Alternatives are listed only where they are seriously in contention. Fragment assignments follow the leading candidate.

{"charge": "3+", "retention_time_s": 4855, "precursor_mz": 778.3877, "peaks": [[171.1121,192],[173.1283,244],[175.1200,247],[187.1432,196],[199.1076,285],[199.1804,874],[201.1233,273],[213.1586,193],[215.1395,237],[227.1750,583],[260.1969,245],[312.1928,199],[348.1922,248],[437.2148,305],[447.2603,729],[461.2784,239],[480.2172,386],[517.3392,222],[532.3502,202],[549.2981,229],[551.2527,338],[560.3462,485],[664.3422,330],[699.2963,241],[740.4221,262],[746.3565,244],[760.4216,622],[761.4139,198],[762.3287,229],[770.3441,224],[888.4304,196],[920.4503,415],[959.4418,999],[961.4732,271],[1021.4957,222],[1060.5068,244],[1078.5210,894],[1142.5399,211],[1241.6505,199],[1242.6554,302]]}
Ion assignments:
260.1969 y2 +LK
187.1432 y3 2+ +L
517.3392 y5 +GS
760.4216 y8 +GGE
920.4503 y9 +C(cam)
1021.4957 y10 +T
1078.5210 y11 +G
227.1750 b2 +LL
740.4221 b7
1142.5399 b11
1060.5068 y11-H2O
199.1804 a2
312.1928 internal-PTI
What it could be:
1. LLSDPTIAC(cam)NGLGTC(cam)GGEGSLLK, 90%
Calculated monoisotopic mass: 2332.1403 Da; Precursor mass error: +0.4 ppm; Backbone bonds with an ion: 10 of 22; Order taken from the database: S3-I7, A8-G11, G16-E18, G19-S20, L22-K23

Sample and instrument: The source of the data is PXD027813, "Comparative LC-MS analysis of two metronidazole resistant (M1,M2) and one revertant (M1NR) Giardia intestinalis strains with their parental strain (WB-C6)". Sample: Giardia lamblia ATCC 50803. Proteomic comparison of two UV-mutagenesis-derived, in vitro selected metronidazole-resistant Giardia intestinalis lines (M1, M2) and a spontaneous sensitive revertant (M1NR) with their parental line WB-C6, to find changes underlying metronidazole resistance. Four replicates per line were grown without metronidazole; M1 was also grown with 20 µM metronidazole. Conditions of this sample: material: trophozoite cells; medium: TYI-S-33; strain: WB-C6; genotype: parental, metronidazole sensitive. Peptides were produced with trypsin as the protease. The fragmentation method was HCD, and the measurements were made on Q Exactive Plus.